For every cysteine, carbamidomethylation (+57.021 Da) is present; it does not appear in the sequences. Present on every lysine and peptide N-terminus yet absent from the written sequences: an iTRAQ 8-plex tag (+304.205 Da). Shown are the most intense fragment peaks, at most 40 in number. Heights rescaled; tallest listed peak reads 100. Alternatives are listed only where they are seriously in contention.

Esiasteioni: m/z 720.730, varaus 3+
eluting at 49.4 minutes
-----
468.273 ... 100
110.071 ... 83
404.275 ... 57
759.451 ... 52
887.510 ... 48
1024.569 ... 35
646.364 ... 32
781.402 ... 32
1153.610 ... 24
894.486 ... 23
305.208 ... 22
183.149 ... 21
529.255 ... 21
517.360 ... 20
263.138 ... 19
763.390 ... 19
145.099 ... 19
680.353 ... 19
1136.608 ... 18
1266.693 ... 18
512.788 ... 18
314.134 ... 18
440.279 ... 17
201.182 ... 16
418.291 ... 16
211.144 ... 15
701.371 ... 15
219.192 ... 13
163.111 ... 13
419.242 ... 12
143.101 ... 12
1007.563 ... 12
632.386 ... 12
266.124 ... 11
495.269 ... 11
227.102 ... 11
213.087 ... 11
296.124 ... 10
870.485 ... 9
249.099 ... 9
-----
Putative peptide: YPDTILEHQIQVRPF
Probability: 99%
Modifications: only the fixed ones
Calculated monoisotopic mass: 2159.1682 Da
Matched intensity: 69%
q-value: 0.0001
From protein: DNA replication licensing factor MCM4 (C7M84_001213, A0A3R7PR63)
Protein's organism: Penaeus vannamei
Cleavage: one end was not made by the enzyme
Assigned peaks:
| m/z | ion |
|---|---|
| 110.071 | Imm-H |
| 213.087 | int(PD) |
| 263.138 | y2 |
| 266.124 | int(HQ) |
| 296.124 | int(PDT-H2O) |
| 314.134 | int(PDT) |
| 419.242 | y3 |
| 440.279 | a1 |
| 468.273 | b1 |
| 512.788 | y8^2 |
| 646.364 | y5 |
| 680.353 | b3 |
| 701.371 | b9^2 |
| 759.451 | y6 |
| 763.390 | b4-H2O |
| 781.402 | b4 |
| 870.485 | y7-NH3 |
| 887.510 | y7 |
| 894.486 | b5 |
| 1007.563 | b6 |
| 1024.569 | y8 |
| 1136.608 | b7 |
| 1153.610 | y9 |
| 1266.693 | y10 |

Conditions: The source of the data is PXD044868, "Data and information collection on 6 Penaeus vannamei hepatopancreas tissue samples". The sample was obtained from Penaeus vannamei. Sample conditions: material: hepatopancreas; treatment: white spot syndrome virus infection; time: 12 h post infection. Digestion protease: trypsin. What were the spectra measured on? Q Exactive HF.